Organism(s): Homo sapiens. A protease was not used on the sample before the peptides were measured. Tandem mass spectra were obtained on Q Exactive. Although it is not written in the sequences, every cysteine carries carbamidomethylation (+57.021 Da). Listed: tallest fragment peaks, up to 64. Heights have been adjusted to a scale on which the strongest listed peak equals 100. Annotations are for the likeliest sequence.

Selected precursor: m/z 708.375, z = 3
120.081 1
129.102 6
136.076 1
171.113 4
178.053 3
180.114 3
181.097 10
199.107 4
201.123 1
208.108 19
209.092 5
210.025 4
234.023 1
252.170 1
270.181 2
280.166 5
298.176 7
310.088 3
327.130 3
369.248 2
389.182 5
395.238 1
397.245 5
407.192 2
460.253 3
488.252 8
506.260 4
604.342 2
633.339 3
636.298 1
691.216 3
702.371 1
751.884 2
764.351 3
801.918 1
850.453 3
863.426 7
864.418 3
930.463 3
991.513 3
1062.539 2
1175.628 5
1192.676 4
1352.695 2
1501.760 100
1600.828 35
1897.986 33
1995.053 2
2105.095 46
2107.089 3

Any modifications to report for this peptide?
No, none to report.

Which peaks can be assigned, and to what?
y2 +CM (310.088), y5 +RAV (636.298), y6 +Q (764.351), y7 +V (863.426), y8 +K (991.513), y9 +A (1062.539), y10 +L (1175.628), y14 (1501.760), y15 +V (1600.828), y16^2 +V (850.453), y18 +PT (1897.986), y18^3 (633.339), y19 +P (1995.053), b2-H2O (208.108), b2-NH3 (209.092), b4-NH3 (407.192), b5-NH3 (506.260), b6-H2O (604.342), b10-H2O (930.463), precursor-H2O^3 (702.371), int(AV) (171.113), int(PT-H2O) (181.097), int(PT) (199.107), int(TV) (201.123), int(PTV-H2O) (280.166), int(PTV) (298.176), int(PGGD) (327.130), int(PTVV) (397.245)

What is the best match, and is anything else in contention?
QPPTVVPGGDLAKVQRAVCM
ID confidence: confident
Alternatives: none close